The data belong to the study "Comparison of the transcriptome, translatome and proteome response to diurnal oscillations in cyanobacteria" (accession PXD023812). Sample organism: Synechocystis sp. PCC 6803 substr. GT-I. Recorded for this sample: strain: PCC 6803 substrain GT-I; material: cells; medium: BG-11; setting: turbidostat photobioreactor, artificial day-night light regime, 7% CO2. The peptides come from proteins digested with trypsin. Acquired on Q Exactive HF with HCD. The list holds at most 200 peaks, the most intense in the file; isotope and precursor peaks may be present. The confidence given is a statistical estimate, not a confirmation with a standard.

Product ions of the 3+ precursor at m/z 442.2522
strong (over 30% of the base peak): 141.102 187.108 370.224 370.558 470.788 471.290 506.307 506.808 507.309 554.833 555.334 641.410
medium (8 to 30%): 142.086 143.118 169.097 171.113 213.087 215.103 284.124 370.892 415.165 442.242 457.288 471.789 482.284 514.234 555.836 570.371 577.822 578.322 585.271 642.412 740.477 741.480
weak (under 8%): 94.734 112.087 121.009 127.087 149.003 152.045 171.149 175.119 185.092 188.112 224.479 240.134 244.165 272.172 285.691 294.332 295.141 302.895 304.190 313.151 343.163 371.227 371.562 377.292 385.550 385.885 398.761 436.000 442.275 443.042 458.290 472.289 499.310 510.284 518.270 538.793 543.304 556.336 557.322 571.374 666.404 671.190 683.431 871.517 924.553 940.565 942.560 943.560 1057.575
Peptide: VAPDAMVALGRPK
Assignment confidence: near certain
Chemical formula: C58H101N17O16S
Theoretical neutral mass: 1323.7333 Da
Share of listed intensity explained: 25%
Bonds covered: 9 of 12
Taxon: Synechocystis sp.
Neutral mass: 1323.735 Da
Residues whose order the peaks leave open: V1-A2, G10-R11, P12-K13
Assigned peaks:
244.17: y2 +PK
457.29: y4 +GR
570.37: y5 +L
285.69: y5^2
641.41: y6 +A
740.48: y7 +V
871.52: y8 +M
942.56: y9 +A
1057.58: y10 +D
577.82: y11^2 +P
385.55: y11^3
171.11: b2 +VA
585.27: b6
143.12: a2
284.12: int(APD)
415.17: int(PDAM)
514.23: int(PDAMV)
112.09: imm. R-NH3
385.89: y11^3 M+1
458.29: y4 M+1
571.37: y5 M+1
578.32: y11^2 M+1
642.41: y6 M+1
741.48: y7 M+1
943.56: y9 M+1